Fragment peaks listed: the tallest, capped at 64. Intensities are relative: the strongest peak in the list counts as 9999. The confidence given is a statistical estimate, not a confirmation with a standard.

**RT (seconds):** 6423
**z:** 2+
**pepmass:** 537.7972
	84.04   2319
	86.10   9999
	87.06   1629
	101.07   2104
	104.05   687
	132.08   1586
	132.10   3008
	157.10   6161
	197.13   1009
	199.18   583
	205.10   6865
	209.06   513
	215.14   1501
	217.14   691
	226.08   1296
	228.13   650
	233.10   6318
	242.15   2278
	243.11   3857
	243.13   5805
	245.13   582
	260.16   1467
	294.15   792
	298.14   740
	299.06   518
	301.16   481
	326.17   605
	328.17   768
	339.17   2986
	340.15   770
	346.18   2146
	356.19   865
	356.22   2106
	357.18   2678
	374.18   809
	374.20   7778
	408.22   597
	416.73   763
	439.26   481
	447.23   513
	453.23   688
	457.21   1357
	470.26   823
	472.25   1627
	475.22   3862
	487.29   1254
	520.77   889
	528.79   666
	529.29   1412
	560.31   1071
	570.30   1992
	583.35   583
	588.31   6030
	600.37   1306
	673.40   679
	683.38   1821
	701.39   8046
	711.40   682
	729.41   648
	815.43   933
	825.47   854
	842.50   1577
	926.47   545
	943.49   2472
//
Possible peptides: {"TMLELLNQL": "70%", "TMLELINQL": "25%"}
Mass alone cannot separate the I and L versions.
Observed mass: 1073.580 Da
Explained peaks, taking the likeliest candidate: 132.10 = y(1) | 260.16 = y(2) | 374.20 = y(3) | 487.29 = y(4) | 600.37 = y(5) | 729.41 = y(6) | 842.50 = y(7) | 233.10 = b(2) | 346.18 = b(3) | 475.22 = b(4) | 588.31 = b(5) | 701.39 = b(6) | 815.43 = b(7) | 943.49 = b(8) | 242.15 = y(2)-H2O | 243.13 = y(2)-NH3 | 356.19 = y(3)-H2O | 357.18 = y(3)-NH3 | 470.26 = y(4)-NH3 | 583.35 = y(5)-NH3 | 711.40 = y(6)-H2O | 825.47 = y(7)-NH3 | 328.17 = b(3)-H2O | 457.21 = b(4)-H2O | 570.30 = b(5)-H2O | 683.38 = b(6)-H2O | 926.47 = b(8)-NH3 | 205.10 = a(2) | 447.23 = a(4) | 560.31 = a(5) | 673.40 = a(6) | 528.79 = parent-H2O(2+) | 529.29 = parent-NH3(2+) | 217.14 = internal ML-CO | 228.13 = internal LN | 243.11 = internal NQ | 245.13 = internal ML | 356.22 = internal LEL | 374.18 = internal MLE | 84.04 = immonium E-H2O | 86.10 = immonium L/I | 87.06 = immonium N | 101.07 = immonium Q | 104.05 = immonium M

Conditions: The biological material was derived from Homo sapiens. The sample: run type: fraction series; strain: SK-N-MC expressing HLA-A*02:01; material: cells; health: Ewing sarcoma; treatment: interferon gamma; dose: 100 IU/mL; time: 24 h; extract: HLA class I peptides (bb7.2 immunoprecipitation); fraction: 9. There was no protease digestion in this experiment. Instrument and fragmentation method: Orbitrap Fusion, HCD.